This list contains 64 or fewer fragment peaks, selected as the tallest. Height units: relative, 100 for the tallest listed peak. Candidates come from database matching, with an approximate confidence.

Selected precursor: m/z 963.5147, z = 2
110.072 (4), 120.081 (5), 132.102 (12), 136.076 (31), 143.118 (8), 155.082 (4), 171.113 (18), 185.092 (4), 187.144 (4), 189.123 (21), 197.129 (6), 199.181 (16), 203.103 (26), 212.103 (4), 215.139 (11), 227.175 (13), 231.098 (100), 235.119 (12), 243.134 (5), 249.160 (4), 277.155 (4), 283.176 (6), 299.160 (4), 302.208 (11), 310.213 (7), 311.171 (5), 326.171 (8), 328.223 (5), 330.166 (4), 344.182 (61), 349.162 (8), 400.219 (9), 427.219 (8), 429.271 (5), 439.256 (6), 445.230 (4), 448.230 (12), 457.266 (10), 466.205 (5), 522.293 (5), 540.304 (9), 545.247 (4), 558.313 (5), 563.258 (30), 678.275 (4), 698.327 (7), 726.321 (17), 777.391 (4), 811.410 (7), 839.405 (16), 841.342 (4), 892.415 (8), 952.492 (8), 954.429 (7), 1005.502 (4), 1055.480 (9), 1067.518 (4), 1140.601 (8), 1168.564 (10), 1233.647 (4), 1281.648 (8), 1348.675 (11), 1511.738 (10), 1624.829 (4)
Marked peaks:
mz,ion
110.072,imm(H)
132.102,y1
136.076,imm(Y)
171.113,y2-H2O
187.144,int LT-CO
189.123,y2
197.129,int LT-H2O
199.181,int LL-CO
203.103,a2
215.139,int LT
227.175,int LL
231.098,b2
235.119,int PH
243.134,int EL
249.160,int YL-CO
277.155,int YL
302.208,y3
310.213,int LLT-H2O
326.171,b3-H2O
328.223,int LLT
330.166,int TLD
344.182,b3
349.162,int PHN
427.219,int TLDP
429.271,a4
439.256,b4-H2O
448.230,int PHNV
457.266,b4
466.205,int HNVD
540.304,b5-H2O
558.313,b5
563.258,int PHNVD
726.321,int PHNVDY
1140.601,y10
1233.647,b11
1348.675,b12
1511.738,b13
1624.829,b14
Sequences that fit:
#1 TELLTLDPHNVDYLLGL | 99%
Formula: C88H140N20O28; Mass error: +0.1 ppm; Matched intensity: 77%; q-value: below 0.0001; Taxon: Homo sapiens; Observed mass: 1925.015 Da; Peptide ends: one end was not made by the enzyme; Residues the ladder does not order: T1-E2, L6-D7, P8-V11

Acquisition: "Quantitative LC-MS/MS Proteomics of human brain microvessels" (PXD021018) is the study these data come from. Organism: Homo sapiens. Experimental condition: material: brain microvessels; extract: tryptic peptides (FASP). The sample was digested using trypsin. Fragment spectra were generated by HCD and measured on Q Exactive HF.